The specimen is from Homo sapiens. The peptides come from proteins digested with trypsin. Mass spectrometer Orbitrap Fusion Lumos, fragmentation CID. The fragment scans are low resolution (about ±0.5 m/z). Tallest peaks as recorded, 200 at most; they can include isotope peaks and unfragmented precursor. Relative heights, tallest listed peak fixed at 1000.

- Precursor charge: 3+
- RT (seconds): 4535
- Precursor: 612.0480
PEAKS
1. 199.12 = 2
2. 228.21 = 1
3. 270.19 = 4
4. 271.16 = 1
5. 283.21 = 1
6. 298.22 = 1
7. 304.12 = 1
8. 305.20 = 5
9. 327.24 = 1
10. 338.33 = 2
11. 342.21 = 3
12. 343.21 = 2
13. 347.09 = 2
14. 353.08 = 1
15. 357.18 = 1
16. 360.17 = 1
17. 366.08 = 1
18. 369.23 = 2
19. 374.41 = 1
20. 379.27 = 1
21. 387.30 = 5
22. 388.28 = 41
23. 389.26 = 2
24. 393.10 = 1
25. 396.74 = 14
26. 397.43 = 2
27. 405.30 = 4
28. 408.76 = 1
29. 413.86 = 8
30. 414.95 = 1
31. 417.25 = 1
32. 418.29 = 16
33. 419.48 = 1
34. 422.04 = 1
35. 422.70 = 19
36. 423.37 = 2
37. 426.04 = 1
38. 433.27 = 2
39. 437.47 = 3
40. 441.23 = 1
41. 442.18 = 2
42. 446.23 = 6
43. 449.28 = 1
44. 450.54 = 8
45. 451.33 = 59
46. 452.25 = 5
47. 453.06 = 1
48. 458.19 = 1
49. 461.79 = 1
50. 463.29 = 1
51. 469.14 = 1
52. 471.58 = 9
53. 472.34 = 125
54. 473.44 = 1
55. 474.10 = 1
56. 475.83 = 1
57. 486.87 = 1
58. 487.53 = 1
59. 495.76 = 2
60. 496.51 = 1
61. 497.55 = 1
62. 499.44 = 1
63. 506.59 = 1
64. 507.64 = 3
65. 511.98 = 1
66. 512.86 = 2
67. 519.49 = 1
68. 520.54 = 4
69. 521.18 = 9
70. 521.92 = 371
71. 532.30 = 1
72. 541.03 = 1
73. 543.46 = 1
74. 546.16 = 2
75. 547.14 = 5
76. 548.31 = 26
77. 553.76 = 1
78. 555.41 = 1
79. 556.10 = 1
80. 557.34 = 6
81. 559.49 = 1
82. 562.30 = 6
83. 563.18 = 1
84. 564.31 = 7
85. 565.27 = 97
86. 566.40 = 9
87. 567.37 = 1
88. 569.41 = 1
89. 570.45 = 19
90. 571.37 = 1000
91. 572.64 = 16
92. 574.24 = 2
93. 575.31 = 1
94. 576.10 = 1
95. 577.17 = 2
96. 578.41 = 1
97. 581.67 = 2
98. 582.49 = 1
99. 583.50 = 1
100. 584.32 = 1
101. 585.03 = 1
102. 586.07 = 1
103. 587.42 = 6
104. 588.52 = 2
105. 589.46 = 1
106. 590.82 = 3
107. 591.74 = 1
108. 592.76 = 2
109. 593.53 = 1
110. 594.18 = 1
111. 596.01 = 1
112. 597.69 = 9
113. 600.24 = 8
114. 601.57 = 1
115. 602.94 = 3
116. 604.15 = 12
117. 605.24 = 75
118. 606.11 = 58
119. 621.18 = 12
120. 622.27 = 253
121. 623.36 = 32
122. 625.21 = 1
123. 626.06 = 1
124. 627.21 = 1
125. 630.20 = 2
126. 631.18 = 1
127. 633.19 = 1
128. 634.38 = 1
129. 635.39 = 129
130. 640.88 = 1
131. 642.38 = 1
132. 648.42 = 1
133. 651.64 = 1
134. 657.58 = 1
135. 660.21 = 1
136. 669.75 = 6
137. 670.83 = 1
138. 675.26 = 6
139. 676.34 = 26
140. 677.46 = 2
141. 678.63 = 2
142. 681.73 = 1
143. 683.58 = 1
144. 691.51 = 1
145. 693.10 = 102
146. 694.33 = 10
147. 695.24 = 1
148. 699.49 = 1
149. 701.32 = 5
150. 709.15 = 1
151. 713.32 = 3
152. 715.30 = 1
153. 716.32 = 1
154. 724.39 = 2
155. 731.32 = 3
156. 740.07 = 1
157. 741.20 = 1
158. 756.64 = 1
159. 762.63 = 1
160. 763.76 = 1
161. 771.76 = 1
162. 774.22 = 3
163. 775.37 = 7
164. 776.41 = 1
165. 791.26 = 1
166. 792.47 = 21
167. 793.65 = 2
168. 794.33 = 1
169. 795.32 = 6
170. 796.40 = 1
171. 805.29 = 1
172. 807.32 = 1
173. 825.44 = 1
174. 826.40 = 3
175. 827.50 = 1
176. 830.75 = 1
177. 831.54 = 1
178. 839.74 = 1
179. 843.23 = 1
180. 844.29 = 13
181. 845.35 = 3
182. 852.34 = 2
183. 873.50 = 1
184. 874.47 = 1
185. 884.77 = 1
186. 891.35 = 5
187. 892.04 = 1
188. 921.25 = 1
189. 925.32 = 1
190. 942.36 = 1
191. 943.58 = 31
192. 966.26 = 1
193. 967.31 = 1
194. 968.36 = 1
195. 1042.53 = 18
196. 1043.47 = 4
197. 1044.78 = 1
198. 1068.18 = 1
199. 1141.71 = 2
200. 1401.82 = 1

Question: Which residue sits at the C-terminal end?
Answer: Lysine (K).

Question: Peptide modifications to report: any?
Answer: Yes, list a TMTpro tag on the N-terminus and a TMTpro tag on K12.

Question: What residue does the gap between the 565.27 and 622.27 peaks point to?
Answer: Measured gap 57.00 versus residue mass 57.02: a match to glycine (G).

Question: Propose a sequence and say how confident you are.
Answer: [TMTpro]-IPDTIVVVAGNK[TMTpro] (99%)

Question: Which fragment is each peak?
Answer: b8++ = 571.37 | b7++ = 521.92 | y3 = 622.27 | b10++ = 635.39 | b6++ = 472.34 | y2 = 565.27 | y3-NH3 = 605.24 | y1 = 451.33 | y3 M+1 = 623.36 | b6 = 943.58 | y4-NH3 = 676.34 | y2-NH3 = 548.31 | y5 = 792.47 | y2 M+1 = 566.40 | y1 M+1 = 452.25 | y4-NH3 M+1 = 677.46 | y5 M+1 = 793.65

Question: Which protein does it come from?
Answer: Myosin-binding protein C, cardiac-type (MYBPC3, Q14896), residues 655 to 666.

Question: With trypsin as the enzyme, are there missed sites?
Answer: None were missed.

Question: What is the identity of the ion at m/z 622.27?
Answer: Peak m/z 622.27 -> y3: the last 3 residues (GNK), charge 1+.